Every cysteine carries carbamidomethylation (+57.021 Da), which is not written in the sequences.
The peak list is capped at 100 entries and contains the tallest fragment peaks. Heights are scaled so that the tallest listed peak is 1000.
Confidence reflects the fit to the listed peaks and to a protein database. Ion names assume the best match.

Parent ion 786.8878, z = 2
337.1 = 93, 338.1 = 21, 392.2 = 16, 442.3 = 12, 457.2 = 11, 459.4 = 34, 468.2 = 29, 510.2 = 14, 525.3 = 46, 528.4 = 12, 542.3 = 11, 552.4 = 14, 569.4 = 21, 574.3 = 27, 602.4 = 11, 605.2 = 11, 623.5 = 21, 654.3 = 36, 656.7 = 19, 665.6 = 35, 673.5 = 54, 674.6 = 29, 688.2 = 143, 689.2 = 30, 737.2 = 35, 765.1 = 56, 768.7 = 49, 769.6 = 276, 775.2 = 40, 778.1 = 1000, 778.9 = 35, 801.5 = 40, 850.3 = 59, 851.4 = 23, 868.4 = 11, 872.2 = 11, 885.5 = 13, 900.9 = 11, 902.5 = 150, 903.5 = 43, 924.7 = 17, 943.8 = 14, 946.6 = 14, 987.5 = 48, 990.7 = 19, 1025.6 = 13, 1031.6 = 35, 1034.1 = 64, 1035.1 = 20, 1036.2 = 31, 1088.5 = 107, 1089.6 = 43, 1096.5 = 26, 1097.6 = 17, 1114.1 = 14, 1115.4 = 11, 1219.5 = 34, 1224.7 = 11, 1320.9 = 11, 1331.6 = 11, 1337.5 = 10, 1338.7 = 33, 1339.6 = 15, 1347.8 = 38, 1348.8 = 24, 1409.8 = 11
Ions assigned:
* 337.1 = b3-NH3
* 459.4 = y4
* 468.2 = b4-NH3
* 525.3 = b5-NH3
* 574.3 = y5
* 654.3 = b6-NH3
* 688.2 = y6
* 689.2 = y6 M+1
* 778.1 = prec-H2O++
* 801.5 = y7
* 902.5 = y8
* 903.5 = y8 M+1
* 1031.6 = y9
* 1088.5 = y10
* 1089.6 = y10 M+1
* 1096.5 = b10-H2O
* 1219.5 = y11
* 1338.7 = b12-NH3
* 1339.6 = b12-NH3 M+1
* 1347.8 = y12
* 1348.8 = y12 M+1
Candidate: QPQMGETINDQIAK (secure)
Calculated monoisotopic mass: 1571.7614 Da | Error: -0.2 ppm | Bond coverage: 9 of 13 | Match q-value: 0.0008 | Source protein: CBS domain DNA-binding protein (NWMN_1599, A0A0H3KH07) | Residues: 311-324 | Species: Staphylococcus aureus | Precursor neutral mass: 1571.761 Da | Order taken from the database: Q1-P2, Q11-K14

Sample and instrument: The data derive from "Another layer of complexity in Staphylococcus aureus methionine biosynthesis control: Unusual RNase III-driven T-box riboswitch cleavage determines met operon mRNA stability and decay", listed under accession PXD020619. Sample origin: Staphylococcus aureus subsp. aureus str. Newman. Enzyme used for proteolysis: trypsin. Fragment m/z values are accurate only to about 0.5.